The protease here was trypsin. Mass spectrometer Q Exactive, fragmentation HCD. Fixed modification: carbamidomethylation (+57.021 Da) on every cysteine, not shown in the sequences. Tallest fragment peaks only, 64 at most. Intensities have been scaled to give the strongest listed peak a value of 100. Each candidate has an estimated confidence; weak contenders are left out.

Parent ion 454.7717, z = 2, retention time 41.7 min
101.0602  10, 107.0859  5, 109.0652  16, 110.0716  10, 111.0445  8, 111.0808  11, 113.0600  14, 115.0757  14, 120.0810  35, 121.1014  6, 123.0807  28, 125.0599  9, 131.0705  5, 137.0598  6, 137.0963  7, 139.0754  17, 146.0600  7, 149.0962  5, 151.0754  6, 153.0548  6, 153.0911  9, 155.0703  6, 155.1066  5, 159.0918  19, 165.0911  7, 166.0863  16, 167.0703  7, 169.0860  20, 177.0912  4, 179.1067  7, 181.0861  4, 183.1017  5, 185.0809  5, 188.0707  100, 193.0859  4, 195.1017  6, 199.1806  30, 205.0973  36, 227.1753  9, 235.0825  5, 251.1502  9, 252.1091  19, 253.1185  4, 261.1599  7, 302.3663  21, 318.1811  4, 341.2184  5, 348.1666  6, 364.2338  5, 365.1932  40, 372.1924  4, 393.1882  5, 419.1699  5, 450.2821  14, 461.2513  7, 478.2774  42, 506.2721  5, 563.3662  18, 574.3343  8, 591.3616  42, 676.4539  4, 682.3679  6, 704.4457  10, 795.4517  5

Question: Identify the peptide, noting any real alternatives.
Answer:
1. ILNHLLW	confident, 98%

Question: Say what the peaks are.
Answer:
591.3616,b5
478.2774,b4
365.1932,internal LNH
205.0973,y1
199.1806,a2
159.0918,W immonium
563.3662,a5
450.2821,a4
110.0716,H immonium
704.4457,b6
227.1753,b2
574.3343,b5-NH3
461.2513,b4-NH3
682.3679,y5
341.2184,b3
795.4517,y6
364.2338,internal HLL
676.4539,a6
318.1811,y2